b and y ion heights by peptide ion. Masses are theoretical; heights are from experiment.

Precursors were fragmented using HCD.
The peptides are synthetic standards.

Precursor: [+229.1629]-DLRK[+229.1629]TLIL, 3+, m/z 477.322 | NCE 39
```
345.197: 100 b1
543.384: 83 y7^2
486.842: 38 y6^2
132.102: 8 y1
458.281: 8 b2
245.186: 6 y2
307.695: 5 b3^2
593.390: 4 b6^2
536.848: 3 b5^2
614.382: 2 b3
816.576: 2 y5
```

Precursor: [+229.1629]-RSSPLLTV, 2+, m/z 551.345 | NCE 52
```
329.198: 100 b4^2
219.134: 88 y2
386.271: 62 b1
770.472: 59 b5
657.388: 53 b4
385.740: 50 b5^2
118.086: 47 y1
560.335: 31 b3
445.302: 16 y4
473.303: 16 b2
629.387: 9 y6
```

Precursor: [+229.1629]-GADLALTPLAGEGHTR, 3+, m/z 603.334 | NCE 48
```
473.256: 100 b3
586.340: 55 b4
657.377: 50 b5
727.348: 15 y7
470.247: 14 y4
175.119: 11 y1
656.311: 8 y6
937.485: 8 y9
358.229: 6 b2
770.461: 6 b6
840.432: 6 y8
276.167: 5 y2
287.192: 4 b1
413.226: 2 y3
599.290: 2 y5
```

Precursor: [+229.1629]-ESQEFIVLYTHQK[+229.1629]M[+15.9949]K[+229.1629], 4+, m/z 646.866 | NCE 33
```
703.346: 100 b4
850.414: 82 b5
705.402: 80 y7^2
761.944: 64 y8^2
623.871: 58 y6^2
811.479: 52 y9^2
573.347: 45 y5^2
963.498: 44 b6
504.817: 29 y4^2
1062.567: 21 b7
508.299: 20 y8^3
574.303: 20 b3
470.604: 17 y7^3
416.250: 14 y6^3
440.788: 14 y3^2
382.567: 12 y5^3
868.021: 12 y10^2
376.276: 9 y1
446.245: 6 b2
579.016: 6 y10^3
1175.651: 6 b8
359.213: 5 b1
523.311: 5 y2
628.039: 5 y11^3
688.051: 3 b13^3
852.943: 3 b12^2
737.062: 2 b14^3
941.555: 2 y11^2
```

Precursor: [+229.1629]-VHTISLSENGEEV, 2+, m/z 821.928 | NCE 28
```
698.867: 100 b11^2
763.388: 99 b12^2
634.346: 72 b10^2
680.429: 46 b4
880.545: 37 b6
605.835: 35 b9^2
767.461: 25 b5
1096.620: 22 b8
548.814: 20 b8^2
967.577: 20 b7
567.345: 18 b3
466.298: 16 b2
1396.727: 16 b11
1210.663: 15 b9
484.292: 12 b7^2
547.236: 10 y5
247.129: 9 y2
1267.684: 8 b10
118.086: 4 y1
329.239: 4 b1
376.171: 4 y3
963.427: 4 y9
```

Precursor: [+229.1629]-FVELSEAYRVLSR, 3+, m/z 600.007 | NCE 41
```
605.350: 100 b3
175.119: 59 y1
476.307: 46 b2
432.756: 42 y7^2
377.239: 41 b1
474.303: 32 y4
718.434: 32 b4
805.466: 24 b5
597.336: 23 y10^2
711.391: 19 y12^2
375.235: 18 y3
934.508: 18 b6
662.859: 16 b9^2
262.151: 14 y2
812.451: 13 b12^2
712.393: 10 b10^2
661.857: 9 y11^2
1005.545: 9 b7
397.238: 4 y6^2
540.793: 4 y9^2
768.935: 4 b11^2
315.706: 3 y5^2
497.277: 3 y8^2
1080.580: 3 y9
864.505: 2 y7
993.548: 2 y8
1168.609: 2 b8
1193.664: 2 y10
1322.706: 2 y11
630.405: 1 y5
793.468: 1 y6
1421.775: 1 y12
1423.778: 1 b10
```

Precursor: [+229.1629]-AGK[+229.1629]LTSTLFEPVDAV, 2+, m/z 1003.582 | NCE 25
```
909.524: 100 b13^2
753.950: 97 b10^2
945.043: 65 b14^2
500.271: 55 y5
852.011: 48 b12^2
1506.893: 24 b10
689.429: 15 b9^2
802.477: 14 b11^2
615.895: 9 b8^2
1377.851: 8 b9
629.314: 6 y6
1230.782: 6 b8
828.571: 3 b4
929.618: 3 b5
304.150: 2 y3
559.353: 2 b7^2
776.383: 2 y7
1016.650: 2 b6
1117.698: 2 b7
301.207: 1 b1
715.487: 1 b3
889.467: 1 y8
```

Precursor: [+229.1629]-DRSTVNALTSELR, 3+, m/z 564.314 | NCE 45
```
175.119: 100 y1
288.203: 99 y2
451.748: 81 b6^2
487.267: 63 b7^2
605.325: 49 y5
345.197: 36 b1
452.248: 30 y8^2
543.809: 28 b8^2
504.278: 26 y4
903.489: 24 y8
718.409: 22 y6
251.153: 21 b2^2
789.446: 16 y7
902.489: 15 b6
594.333: 12 b9^2
973.526: 9 b7
394.727: 7 b5^2
294.669: 6 b3^2
417.246: 6 y3
673.873: 6 y12^2
637.849: 5 b10^2
702.370: 5 b11^2
1002.558: 5 y9
689.378: 4 b4
788.446: 4 b5
1190.638: 4 y11
501.298: 3 b2
1086.610: 3 b8
1103.605: 3 y10
395.227: 2 y7^2
```